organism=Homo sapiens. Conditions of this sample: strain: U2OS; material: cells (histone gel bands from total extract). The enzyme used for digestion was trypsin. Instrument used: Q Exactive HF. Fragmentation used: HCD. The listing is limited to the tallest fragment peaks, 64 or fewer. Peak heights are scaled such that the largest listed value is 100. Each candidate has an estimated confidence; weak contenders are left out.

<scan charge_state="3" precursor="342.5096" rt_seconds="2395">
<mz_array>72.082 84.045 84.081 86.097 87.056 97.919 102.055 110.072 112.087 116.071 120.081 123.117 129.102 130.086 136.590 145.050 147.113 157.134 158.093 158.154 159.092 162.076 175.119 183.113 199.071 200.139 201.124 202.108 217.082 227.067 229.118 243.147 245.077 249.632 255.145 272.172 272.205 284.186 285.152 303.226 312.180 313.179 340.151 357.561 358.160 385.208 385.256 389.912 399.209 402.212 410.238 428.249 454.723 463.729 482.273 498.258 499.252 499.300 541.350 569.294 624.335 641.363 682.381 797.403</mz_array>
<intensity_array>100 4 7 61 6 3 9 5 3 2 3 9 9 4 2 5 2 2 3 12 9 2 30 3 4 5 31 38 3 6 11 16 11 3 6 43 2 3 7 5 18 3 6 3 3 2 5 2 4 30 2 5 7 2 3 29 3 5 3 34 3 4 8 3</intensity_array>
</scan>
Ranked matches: {"VEDLAWHR": "near certain"}
Bonds covered: 7 of 7; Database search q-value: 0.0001; From protein: LIM and cysteine-rich domains protein 1 (LMCD1, Q9NZU5); Protein's organism: Homo sapiens; Neutral mass: 1024.507 Da; Stretches of unproven order: none
What each peak is: 72.08 is Imm-V; 84.05 is Imm-E-H2O; 86.10 is Imm-L/I; 102.06 is Imm-E; 110.07 is Imm-H; 112.09 is Imm-R-NH3; 158.09 is y1-NH3; 159.09 is Imm-W; 175.12 is y1; 201.12 is a2; 217.08 is ED-CO internal; 227.07 is ED-H2O internal; 229.12 is b2; 245.08 is ED internal; 249.63 is y3²⁺; 285.15 is y4²⁺; 312.18 is y2; 340.15 is EDL-H2O internal; 358.16 is EDL internal; 399.21 is y6²⁺; 454.72 is y7-H2O²⁺; 463.73 is y7²⁺; 498.26 is y3; 569.29 is y4; 682.38 is y5; 797.40 is y6